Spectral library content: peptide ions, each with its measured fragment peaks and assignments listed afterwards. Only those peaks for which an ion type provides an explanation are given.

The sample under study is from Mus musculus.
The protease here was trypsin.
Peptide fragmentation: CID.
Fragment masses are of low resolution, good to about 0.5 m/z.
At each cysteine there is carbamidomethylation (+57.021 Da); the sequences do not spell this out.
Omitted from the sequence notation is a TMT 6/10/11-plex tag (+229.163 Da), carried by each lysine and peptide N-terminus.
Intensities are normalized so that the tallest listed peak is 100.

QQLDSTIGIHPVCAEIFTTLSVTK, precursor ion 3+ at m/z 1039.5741
  477.15(54) "y2+"
  576.17(19) "y3+"
  661.82(68) "b10++"
  663.10(100) "y4+"
  664.10(27) "y4+ M+1"
  714.14(53) "b4+"
  759.69(20) "b12++"
  776.27(42) "y5+"
  777.24(15) "y5+ M+1"
  875.46(23) "b14++"
  877.37(38) "y6+"
  940.35(80) "b15++"
  966.75(51) "y15++"
  978.39(48) "y7+"
  979.41(16) "y7+ M+1"
  987.54(43) "b16-H2O++"
  996.11(47) "b16++"
  1070.43(74) "b17++"
  1072.29(27) "b8+"
  1073.35(15) "b8+ M+1"
  1120.37(25) "b18++"
  1125.33(78) "y8+"
  1126.45(56) "y8+ M+1"
  1162.45(37) "b19-NH3++ or b19-H2O++"
  1185.44(49) "b9+"
  1186.40(42) "b9+ M+1"
  1202.15(44) "y20++"
  1227.62(20) "b20++"
  1238.58(40) "y9+"
  1262.62(31) "b21-NH3++ or b21-H2O++"
  1271.18(35) "b21++"
  1320.90(26) "b22++"
  1322.49(49) "b10+"
  1323.60(21) "b10+ M+1"
  1371.35(30) "b23++ or y23-H2O++"
  1598.57(15) "y12+"
Confidence: 99%

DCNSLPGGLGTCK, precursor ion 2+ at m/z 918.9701
  345.18(4) "b1+"
  376.30(3) "y1+"
  477.15(1) "a2+"
  505.24(2) "b2+"
  536.29(4) "y2+"
  591.21(1) "a3+"
  637.17(2) "y3+"
  678.28(3) "a4+"
  688.19(3) "b4-H2O+"
  694.17(10) "y4+"
  695.13(1) "y4+ M+1"
  706.17(16) "b4+"
  707.25(1) "b4+ M+1"
  789.26(2) "y5-H2O+"
  791.23(12) "a5+"
  801.21(14) "b5-H2O+"
  807.39(4) "y5+"
  819.33(62) "b5+"
  864.34(6) "y6+"
  910.20(31) "parent-H2O++"
  921.35(2) "y7+"
  973.32(3) "b7+"
  1000.56(4) "y8-H2O+"
  1018.52(100) "y8+"
  1030.38(3) "b8+"
  1131.47(6) "y9+"
  1143.55(8) "b9+"
  1218.54(5) "y10+"
  1332.58(2) "y11+"
  1492.54(6) "y12+"
  1493.53(2) "y12+ M+1"
Confidence: 99%

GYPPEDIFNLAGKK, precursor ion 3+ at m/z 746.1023
  287.19(6) "b1+"
  376.19(10) "y1+"
  395.77(7) "y3++"
  422.21(12) "a2+"
  431.29(8) "y4++"
  450.20(19) "b2+"
  451.33(7) "b2+ M+1"
  596.47(17) "y12+++"
  675.18(44) "y8++"
  688.60(10) "b10++"
  773.27(7) "b5+"
  790.57(20) "y3+"
  861.32(15) "y4+"
  862.41(7) "y4+ M+1"
  888.14(18) "b6+"
  894.27(100) "y12++"
  931.45(11) "b13++"
  975.63(11) "y13++"
Confidence: 99%

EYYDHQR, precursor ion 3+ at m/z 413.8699
  136.11(7) "Y immonium"
  175.08(4) "y1+"
  220.69(27) "y3++"
  278.13(4) "y4++"
  303.22(17) "y2+"
  359.46(12) "y5++"
  408.06(100) "parent-H2O+++"
  440.26(16) "y3+"
  469.25(12) "b5++"
  522.23(23) "b2+"
  523.23(4) "b2+ M+1"
  533.19(7) "b6++"
  555.25(13) "y4+"
  556.39(2) "y4+ M+1"
  800.34(20) "b4+"
Confidence: 99%

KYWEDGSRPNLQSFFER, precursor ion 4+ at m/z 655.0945
  376.16(14) "b2++"
  494.37(22) "b8+++"
  533.29(16) "b4++"
  564.60(15) "b10+++"
  569.38(7) "y9++"
  590.76(81) "b5++"
  650.67(21) "parent-H2O++++"
  674.01(12) "b13+++"
  685.13(12) "y5+"
  719.40(79) "y12++"
  723.11(29) "b14+++"
  772.16(33) "b15+++"
  813.45(10) "y6+"
  815.27(100) "b16+++"
  837.60(11) "b10-H2O++"
  841.60(18) "y14++"
  934.42(17) "y15++"
  1084.06(5) "b14++"
Confidence: 99%

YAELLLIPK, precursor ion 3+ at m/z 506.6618
  237.15(8) "y2++"
  376.21(2) "y1+"
  466.82(25) "b6++"
  473.20(58) "y2+"
  474.11(9) "y2+ M+1"
  523.31(100) "b7++"
  586.52(2) "y3+"
  819.56(2) "b5+"
  932.40(7) "b6+"
  933.53(2) "b6+ M+1"
  1045.38(2) "b7+"
Confidence: 99%